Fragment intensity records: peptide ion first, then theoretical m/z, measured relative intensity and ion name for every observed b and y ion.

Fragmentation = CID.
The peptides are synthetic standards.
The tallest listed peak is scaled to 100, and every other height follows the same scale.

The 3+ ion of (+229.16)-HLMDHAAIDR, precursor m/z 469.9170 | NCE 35
175.1190 18% "y1+"
237.6372 2% "y4++"
240.6602 1% "b2++"
273.1557 3% "y5++"
290.1459 3% "y2+"
341.6852 40% "y6++"
363.6939 11% "b4++"
367.2291 8% "b1+"
399.1987 10% "y7++"
403.2299 13% "y3+"
432.2234 100% "b5++"
474.2671 19% "y4+"
480.3132 12% "b2+"
503.2605 20% "b7++"
521.2609 3% "y9++"
545.3042 64% "y5+"
559.8026 5% "b8++"
611.3537 14% "b3+"
617.3160 36% "b9++"
682.3631 8% "y6+"
726.3806 44% "b4+"
797.3900 4% "y7+"

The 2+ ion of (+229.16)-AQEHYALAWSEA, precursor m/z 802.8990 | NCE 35
301.2073 2% "b1+"
306.1296 2% "y3+"
429.2659 15% "b2+"
465.2375 53% "b6++"
492.2089 8% "y4+"
521.7796 59% "b7++"
557.2982 100% "b8++"
558.3085 46% "b3+"
563.2460 4% "y5+"
650.3378 50% "b9++"
652.7990 6% "y11++"
676.3301 3% "y6+"
693.8538 51% "b10++"
695.3674 19% "b4+"
747.3672 6% "y7+"
758.3751 46% "b11++"
858.4307 16% "b5+"
910.4305 2% "y8+"
929.4678 21% "b6+"
1042.5519 38% "b7+"
1047.4894 2% "y9+"
1113.5890 49% "b8+"
1299.6683 3% "b9+"

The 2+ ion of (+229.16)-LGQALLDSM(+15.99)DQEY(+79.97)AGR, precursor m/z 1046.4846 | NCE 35
343.2543 4% "b1+"
400.2757 3% "b2+"
528.3343 9% "b3+"
546.2072 7% "y4+"
599.3714 13% "b4+"
675.2498 2% "y5+"
712.4555 18% "b5+"
803.3083 4% "y6+"
825.5396 21% "b6+"
918.3353 7% "y7+"
940.5665 100% "b7+"
1027.5985 6% "b8+"
1065.3707 2% "y8+"
1152.4027 50% "y9+"
1174.6339 3% "b9+"
1267.4297 11% "y10+"
1289.6609 29% "b10+"
1380.5138 6% "y11+"
1417.7195 3% "b11+"
1493.5978 4% "y12+"
1546.7621 5% "b12+"
1564.6349 4% "y13+"
1749.7150 5% "y15+"
1789.7917 1% "b13+"
1860.8289 1% "b14+"
1917.8502 1% "b15+"

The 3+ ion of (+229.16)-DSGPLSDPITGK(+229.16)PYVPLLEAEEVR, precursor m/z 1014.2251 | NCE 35
345.1971 2% "b1+"
403.2299 1% "y3+"
432.2292 1% "b2+"
489.2506 3% "b3+"
603.3097 4% "y5+"
699.3875 3% "b5+"
786.4195 3% "b6+"
813.9588 30% "b12++"
845.4363 1% "y7+"
886.5114 3% "y13++"
901.4465 56% "b7+"
915.0222 5% "y14++"
944.0168 4% "b14++"
965.5460 7% "y15++"
993.5510 13% "b15++"
1055.5731 12% "y9+"
1070.6144 100% "y17++"
1098.6195 2% "b17++"
1111.5833 2% "b9+"
1128.1279 2% "y18++"
1154.6416 3% "y10+"
1155.1615 2% "b18++"
1171.6439 1% "y19++"
1219.6827 3% "b19++"
1255.2013 1% "b20++"
1269.6525 1% "b11+"
1276.7123 4% "y21++"
1305.2230 2% "y22++"
1319.7227 4% "b21++"
1348.7390 6% "y23++"
1384.2439 7% "b22++"
1414.7577 22% "y12+"
1433.7782 2% "b23++"
1626.9103 2% "b12+"
1829.0370 1% "y14+"
1986.0948 1% "b15+"

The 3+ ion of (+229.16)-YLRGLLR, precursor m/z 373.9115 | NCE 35
175.1190 34% "y1+"
229.6579 11% "y4++"
288.2030 30% "y2+"
307.7085 4% "y5++"
331.7130 61% "b3++"
360.2237 7% "b4++"
364.2505 18% "y6++"
393.2336 32% "b1+"
401.2871 12% "y3+"
416.7657 35% "b5++"
458.3085 85% "y4+"
473.3078 100% "b6++"
506.3176 29% "b2+"
832.5242 2% "b5+"

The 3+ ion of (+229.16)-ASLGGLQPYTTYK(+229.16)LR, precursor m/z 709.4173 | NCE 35
288.2030 2% "y2+"
301.2073 11% "b1+"
323.2341 1% "y3++"
388.2393 13% "b2+"
404.7657 4% "y4++"
455.2896 7% "y5++"
501.3234 15% "b3+"
505.8134 6% "y6++"
558.3448 14% "b4+"
587.3451 6% "y7++"
615.3663 82% "b5+"
635.8715 88% "y8++"
645.4609 24% "y3+"
699.9008 14% "y9++"
728.4504 44% "b6+"
756.4428 4% "y10++"
784.9536 14% "y11++"
808.5242 11% "y4+"
813.4643 41% "y12++"
856.5090 100% "b7+"
870.0063 19% "y13++"
909.5719 14% "y5+"
913.5223 56% "y14++"
920.0245 24% "b13++"
953.5618 1% "b8+"
976.5665 56% "b14++"
1010.6196 22% "y6+"
1116.6251 7% "b9+"
1173.6830 9% "y7+"
1217.6727 1% "b10+"
1270.7357 71% "y8+"
1318.7205 1% "b11+"
1398.7943 5% "y9+"
1625.9213 1% "y12+"

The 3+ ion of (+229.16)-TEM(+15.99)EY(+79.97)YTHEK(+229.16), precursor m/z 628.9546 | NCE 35
188.6415 1% "y1++"
321.6923 68% "y3++"
331.2179 7% "b1+"
372.2161 12% "y4++"
376.2757 73% "y1+"
453.7478 7% "y5++"
460.2605 17% "b2+"
505.3183 100% "y2+"
575.2626 59% "y6++"
607.2959 21% "b3+"
642.3773 41% "y3+"
690.7726 11% "b8++"
713.3016 12% "y8++"
736.3385 24% "b4+"
743.4249 18% "y4+"
755.2939 38% "b9++"
777.8229 3% "y9++"
906.4882 6% "y5+"
979.3681 19% "b5+"
1142.4315 8% "b6+"
1149.5179 2% "y6+"
1243.4791 7% "b7+"

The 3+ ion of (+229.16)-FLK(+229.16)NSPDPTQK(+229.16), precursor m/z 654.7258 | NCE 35
376.2757 1% "y1+"
377.2386 1% "b1+"
424.2939 1% "b3++"
481.3154 2% "b4++"
504.3343 1% "y2+"
524.8314 6% "b5++"
630.8713 100% "b7++"
702.4348 41% "y4+"
793.9507 2% "b10++"
914.5145 3% "y6+"
1260.7352 1% "b7+"

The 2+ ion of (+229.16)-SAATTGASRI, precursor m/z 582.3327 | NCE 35
288.2030 3% "y2+"
302.6743 1% "y6++"
317.2022 14% "b1+"
353.1981 6% "y7++"
375.2350 2% "y3+"
388.2393 19% "b2+"
424.2352 2% "y9++"
446.2722 6% "y4+"
459.2765 29% "b3+"
503.2936 29% "y5+"
516.7854 100% "b9++"
560.3242 82% "b4+"
604.3413 8% "y6+"
661.3718 17% "b5+"
705.3890 16% "y7+"
718.3933 22% "b6+"
776.4261 22% "y8+"
789.4304 34% "b7+"
847.4632 24% "y9+"
876.4624 18% "b8+"

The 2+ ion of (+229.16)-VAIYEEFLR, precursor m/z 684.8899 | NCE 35
288.2030 3% "y2+"
329.2386 42% "b1+"
400.2757 41% "b2+"
435.2714 60% "y3+"
485.2556 6% "y7++"
513.3598 47% "b3+"
564.3140 68% "y4+"
693.3566 7% "y5+"
805.4657 69% "b5+"
856.4199 41% "y6+"
934.5083 96% "b6+"
969.5040 29% "y7+"
1040.5411 100% "y8+"
1081.5768 41% "b7+"
1194.6608 28% "b8+"

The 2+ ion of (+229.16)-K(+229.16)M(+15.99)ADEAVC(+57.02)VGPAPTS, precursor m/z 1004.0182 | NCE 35
304.1503 6% "y3+"
375.1874 1% "y4+"
472.2402 5% "y5+"
529.2617 18% "y6+"
587.4281 3% "b1+"
610.3415 5% "b7++"
628.3301 6% "y7+"
690.3568 20% "b8++"
739.8910 34% "b9++"
768.4017 23% "b10++"
788.3607 9% "y8+"
805.5006 2% "b3+"
816.9281 11% "b11++"
852.4467 100% "b12++"
887.4291 2% "y9+"
900.9731 2% "b13++"
920.5276 17% "b4+"
951.4969 36% "b14++"
958.4662 2% "y10+"
1049.5702 3% "b5+"
1087.5088 4% "y11+"
1120.6073 5% "b6+"
1219.6757 23% "b7+"
1379.7063 7% "b8+"
1478.7748 42% "b9+"
1535.7963 12% "b10+"
1703.8861 7% "b12+"

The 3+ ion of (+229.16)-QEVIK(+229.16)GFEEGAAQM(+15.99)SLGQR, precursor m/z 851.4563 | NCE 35
487.2714 17% "b2+"
528.8445 17% "b5++"
630.8895 17% "b7++"
695.4108 67% "b8++"
759.9321 67% "b9++"
788.4427 33% "b10++"
823.9614 100% "b11++"
859.4799 17% "b12++"
923.5092 17% "b13++"
1034.5048 17% "y10+"
1189.6250 17% "b18++"

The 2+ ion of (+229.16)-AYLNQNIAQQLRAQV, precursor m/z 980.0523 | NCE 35
301.2073 11% "b1+"
464.2707 32% "b2+"
473.2831 10% "y4+"
577.3547 25% "b3+"
586.3671 10% "y5+"
691.3976 23% "b4+"
691.8786 8% "y12++"
714.4257 17% "y6+"
819.4562 21% "b5+"
821.9650 56% "b12++"
842.4843 20% "y7+"
857.4835 21% "b13++"
913.5214 58% "y8+"
921.5128 100% "b14++"
933.4991 39% "b6+"
1026.6055 17% "y9+"
1046.5833 42% "b7+"
1117.6204 25% "b8+"
1140.6484 27% "y10+"
1245.6790 19% "b9+"
1268.7069 20% "y11+"
1373.7374 13% "b10+"
1382.7499 41% "y12+"
1486.8215 9% "b11+"
1495.8340 24% "y13+"
1642.9226 3% "b12+"
1658.8973 21% "y14+"
1713.9597 2% "b13+"

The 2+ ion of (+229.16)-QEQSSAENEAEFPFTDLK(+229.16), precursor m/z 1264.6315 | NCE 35
358.2288 2% "b1+"
376.2757 9% "y1+"
487.2714 13% "b2+"
489.3598 57% "y2+"
604.3867 10% "y3+"
615.3300 15% "b3+"
702.3620 12% "b4+"
705.4344 12% "y4+"
789.3940 14% "b5+"
852.5028 6% "y5+"
860.4312 15% "b6+"
949.5556 100% "y6+"
989.4737 30% "b7+"
1086.0208 4% "y17++"
1096.6240 55% "y7+"
1103.5166 18% "b8+"
1225.6666 15% "y8+"
1232.5592 29% "b9+"
1296.7037 21% "y9+"
1303.5963 19% "b10+"
1425.7463 7% "y10+"
1432.6389 54% "b11+"
1539.7892 15% "y11+"
1579.7074 47% "b12+"
1668.8318 5% "y12+"
1676.7601 1% "b13+"
1739.8689 4% "y13+"
1823.8285 3% "b14+"
1826.9010 4% "y14+"
1913.9330 4% "y15+"
1924.8762 1% "b15+"